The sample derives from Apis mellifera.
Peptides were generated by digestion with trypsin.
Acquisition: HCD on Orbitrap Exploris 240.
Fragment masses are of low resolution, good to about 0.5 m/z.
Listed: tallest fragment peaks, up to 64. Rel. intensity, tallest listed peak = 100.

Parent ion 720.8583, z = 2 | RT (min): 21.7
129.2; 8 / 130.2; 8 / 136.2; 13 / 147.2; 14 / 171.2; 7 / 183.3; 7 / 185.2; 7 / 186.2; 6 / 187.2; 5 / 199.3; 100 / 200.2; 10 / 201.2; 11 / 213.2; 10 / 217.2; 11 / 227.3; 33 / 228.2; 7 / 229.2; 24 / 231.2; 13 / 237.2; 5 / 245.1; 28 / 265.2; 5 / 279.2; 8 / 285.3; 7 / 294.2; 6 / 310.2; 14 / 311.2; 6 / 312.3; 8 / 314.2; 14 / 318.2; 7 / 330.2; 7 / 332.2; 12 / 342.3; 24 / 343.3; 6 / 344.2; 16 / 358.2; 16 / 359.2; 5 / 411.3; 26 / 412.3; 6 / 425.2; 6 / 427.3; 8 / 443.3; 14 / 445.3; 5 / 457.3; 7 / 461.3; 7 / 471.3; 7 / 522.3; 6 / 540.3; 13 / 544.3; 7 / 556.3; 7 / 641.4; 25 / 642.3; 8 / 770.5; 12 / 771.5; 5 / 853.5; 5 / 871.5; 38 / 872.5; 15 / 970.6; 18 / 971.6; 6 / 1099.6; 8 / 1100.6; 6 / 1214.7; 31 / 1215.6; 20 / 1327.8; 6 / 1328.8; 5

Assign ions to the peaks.
y1 147.2, y2 310.2, y3 411.3, y4 540.3, y5 641.4, y6 770.5, y7 871.5, y8 970.6, y9 1099.6, y10 1214.7, y11 1327.8, b2 227.3, b3 342.3, b4 471.3, y1-H2O 129.2, y4-H2O 522.3, y7-H2O 853.5, y7-H2O 2+ 427.3, a2 199.3, a3 314.2, a4 443.3, imm. Y 136.2, y3 isotope 412.3, y5 isotope 642.3, y6 isotope 771.5, y7 isotope 872.5, y8 isotope 971.6, y9 isotope 1100.6, y10 isotope 1215.6, y11 isotope 1328.8

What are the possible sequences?
ILDEVTETETYK
Confidence: almost certain